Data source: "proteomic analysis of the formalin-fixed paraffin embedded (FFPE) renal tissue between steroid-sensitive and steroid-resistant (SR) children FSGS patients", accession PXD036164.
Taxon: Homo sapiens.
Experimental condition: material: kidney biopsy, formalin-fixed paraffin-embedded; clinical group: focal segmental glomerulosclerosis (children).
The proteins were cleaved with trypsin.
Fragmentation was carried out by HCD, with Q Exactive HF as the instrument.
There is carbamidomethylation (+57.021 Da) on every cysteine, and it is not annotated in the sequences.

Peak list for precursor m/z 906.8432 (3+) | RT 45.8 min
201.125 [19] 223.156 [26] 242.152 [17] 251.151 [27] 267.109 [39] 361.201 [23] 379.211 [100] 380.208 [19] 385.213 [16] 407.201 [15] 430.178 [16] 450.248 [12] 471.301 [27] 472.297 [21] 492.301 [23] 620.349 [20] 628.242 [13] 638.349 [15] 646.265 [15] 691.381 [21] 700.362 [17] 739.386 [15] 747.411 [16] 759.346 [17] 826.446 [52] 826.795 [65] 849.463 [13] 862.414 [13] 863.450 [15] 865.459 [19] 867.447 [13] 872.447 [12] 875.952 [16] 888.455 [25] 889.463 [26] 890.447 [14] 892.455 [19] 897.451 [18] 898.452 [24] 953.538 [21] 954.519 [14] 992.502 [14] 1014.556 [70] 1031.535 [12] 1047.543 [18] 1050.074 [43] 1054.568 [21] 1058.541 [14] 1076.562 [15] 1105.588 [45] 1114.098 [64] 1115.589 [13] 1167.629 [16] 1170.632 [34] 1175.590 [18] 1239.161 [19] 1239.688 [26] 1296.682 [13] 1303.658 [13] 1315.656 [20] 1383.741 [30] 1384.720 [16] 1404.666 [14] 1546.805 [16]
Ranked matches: {"LQHIQAPLSWELVRPHIYGYAVK": 0.90}
Elemental formula: C129H196N34O31 | Calculated mass: 2717.4806 Da | Mass error: +10.0 ppm | Explained intensity: 40% | Cleavages seen: 9 of 22 | Organism: Homo sapiens | Residues the ladder does not order: L1-Q2, P7-E11, L12-R14, P15-H16, Y18-K23
Annotated peaks: b2+ at 242.152, b3-H2O+ at 361.201, b3+ at 379.211, b4+ at 492.301, b5+ at 620.349, b6+ at 691.381, y6+ at 700.362, y21+++ at 826.446, b16++ at 953.538, y17++ at 1014.556, y9+ at 1047.543, y18++ at 1050.074, y19-NH3++ at 1105.588, y19++ at 1114.098, y20++ at 1170.632, y21++ at 1239.161, b11+ at 1303.658